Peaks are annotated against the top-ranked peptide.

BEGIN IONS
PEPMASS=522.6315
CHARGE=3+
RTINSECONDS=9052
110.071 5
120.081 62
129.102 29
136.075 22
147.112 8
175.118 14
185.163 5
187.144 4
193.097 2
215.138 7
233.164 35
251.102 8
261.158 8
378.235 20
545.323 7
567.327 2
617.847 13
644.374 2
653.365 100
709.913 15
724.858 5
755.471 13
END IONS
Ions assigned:
653.365,y11²⁺
120.081,F immonium
233.164,a2
136.075,Y immonium
709.913,y12²⁺
175.118,y1
617.847,y10²⁺
261.158,b2
567.327,y9²⁺
First choice: FLATVGYRLEQIR (90%)
Calculated mass: 1564.8726 Da | Mass error: +0.1 ppm | Bonds covered: 5 of 12 | Observed mass: 1564.873 Da

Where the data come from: Sampled organism(s): Pseudomonas putida KT2440. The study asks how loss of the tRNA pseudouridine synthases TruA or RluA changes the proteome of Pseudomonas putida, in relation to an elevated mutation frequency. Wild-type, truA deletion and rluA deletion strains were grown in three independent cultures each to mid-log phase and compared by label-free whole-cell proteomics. Sample details: strain: PaW85 (KT2440 isogenic); material: whole cells; genotype: truA deletion; medium: M9 glucose + casamino acids; time: mid-log phase. The protease used was trypsin. Measurements were performed with LTQ Orbitrap XL as the instrument.